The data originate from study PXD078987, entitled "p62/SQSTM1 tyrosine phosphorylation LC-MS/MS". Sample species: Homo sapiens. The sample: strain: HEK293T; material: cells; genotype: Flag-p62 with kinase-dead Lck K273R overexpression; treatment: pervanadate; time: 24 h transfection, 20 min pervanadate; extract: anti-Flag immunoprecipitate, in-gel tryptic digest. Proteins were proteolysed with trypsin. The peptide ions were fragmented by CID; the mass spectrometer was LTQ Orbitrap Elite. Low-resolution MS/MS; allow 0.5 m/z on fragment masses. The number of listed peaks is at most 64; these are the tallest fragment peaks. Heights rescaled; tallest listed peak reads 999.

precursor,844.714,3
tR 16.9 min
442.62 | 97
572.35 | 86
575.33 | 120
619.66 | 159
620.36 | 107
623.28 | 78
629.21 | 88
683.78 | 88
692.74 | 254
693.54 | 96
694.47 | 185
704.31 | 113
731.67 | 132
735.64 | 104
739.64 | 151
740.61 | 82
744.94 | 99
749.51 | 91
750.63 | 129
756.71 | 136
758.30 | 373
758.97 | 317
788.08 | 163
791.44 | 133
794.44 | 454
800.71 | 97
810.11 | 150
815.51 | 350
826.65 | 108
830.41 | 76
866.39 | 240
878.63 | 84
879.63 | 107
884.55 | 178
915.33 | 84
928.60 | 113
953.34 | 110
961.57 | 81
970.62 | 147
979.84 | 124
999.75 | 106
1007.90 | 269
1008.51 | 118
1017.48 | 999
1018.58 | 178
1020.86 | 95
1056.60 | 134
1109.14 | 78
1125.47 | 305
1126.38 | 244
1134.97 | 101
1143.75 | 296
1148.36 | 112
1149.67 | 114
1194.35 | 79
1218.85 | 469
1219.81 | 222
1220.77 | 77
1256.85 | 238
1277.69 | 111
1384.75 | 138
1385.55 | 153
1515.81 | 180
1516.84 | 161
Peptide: EVDPSTGELQSLQMPESEGPSSLD
Confidence: highly likely
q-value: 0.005; Protein match: Sequestosome-1 (SQSTM1, Q13501); Location: 345-368; Observed mass: 2531.120 Da; Cleavage: one end was not made by the enzyme; Order not shown by the fragments: E1-E8, Q10-L12, P15-E16, G19-D24
Annotation: y6 = 575.33; b12(2+) or b6 = 629.21; y7 = 704.31; b14-H2O(2+) = 749.51; b14(2+) = 758.30; y8 = 791.44; b8 = 815.51; b17(2+) = 915.33; b9 = 928.60; b18-H2O(2+) = 970.62; b18(2+) = 979.84; y10 = 1017.48; y10 isotope = 1018.58; b10 or b20(2+) = 1056.60; b11 or b22(2+) = 1143.75; b12 = 1256.85; b13 = 1384.75; b14 = 1515.81; b14 isotope = 1516.84